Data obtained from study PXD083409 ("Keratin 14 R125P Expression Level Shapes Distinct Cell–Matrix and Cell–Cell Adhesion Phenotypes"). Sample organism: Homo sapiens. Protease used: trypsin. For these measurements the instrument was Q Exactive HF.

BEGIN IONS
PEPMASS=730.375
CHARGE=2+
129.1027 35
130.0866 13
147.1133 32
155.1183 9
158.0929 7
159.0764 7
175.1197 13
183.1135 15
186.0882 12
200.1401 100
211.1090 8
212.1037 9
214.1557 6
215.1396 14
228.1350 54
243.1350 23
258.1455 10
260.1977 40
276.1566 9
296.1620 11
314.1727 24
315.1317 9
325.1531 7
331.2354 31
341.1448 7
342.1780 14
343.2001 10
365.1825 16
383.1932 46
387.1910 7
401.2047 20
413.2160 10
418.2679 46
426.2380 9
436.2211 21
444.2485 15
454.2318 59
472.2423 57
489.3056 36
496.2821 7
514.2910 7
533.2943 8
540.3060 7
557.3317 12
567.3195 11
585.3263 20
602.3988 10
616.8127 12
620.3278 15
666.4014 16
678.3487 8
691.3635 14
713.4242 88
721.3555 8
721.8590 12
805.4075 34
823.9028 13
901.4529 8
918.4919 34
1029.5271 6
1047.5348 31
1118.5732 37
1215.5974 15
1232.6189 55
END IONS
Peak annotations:
| m/z | ion |
|---|---|
| 147.1133 | y1 |
| 276.1566 | y2 |
| 533.2943 | y4 |
| 620.3278 | y5 |
| 691.3635 | y6 |
| 805.4075 | y7 |
| 918.4919 | y8 |
| 1047.5348 | y9 |
| 1118.5732 | y10 |
| 1232.6189 | y11 |
| 616.8127 | y11²⁺ |
| 228.1350 | b2 |
| 342.1780 | b3 |
| 413.2160 | b4 |
| 129.1027 | y1-H2O |
| 130.0866 | y1-NH3 |
| 258.1455 | y2-H2O |
| 387.1910 | y3-H2O |
| 1029.5271 | y9-H2O |
| 1215.5974 | y11-NH3 |
| 211.1090 | b2-NH3 |
| 325.1531 | b3-NH3 |
| 200.1401 | a2 |
| 721.8590 | prec-NH3²⁺ |
| 158.0929 | internal NA-CO |
| 159.0764 | internal AS |
| 186.0882 | internal NA |
| 215.1396 | internal EL-CO |
| 243.1350 | internal EL |
| 296.1620 | internal AEL-H2O |
| 314.1727 | internal AEL |
| 315.1317 | internal NAE |
Ranking:
1. NLNAELNASKEEK | very strong, 99%
Modified residues: none; Chemical formula: C60H102N18O24; Share of listed intensity explained: 50%; Protein: Isoform 3 of Dystonin (DST, Q03001-3); Residues: 1683-1695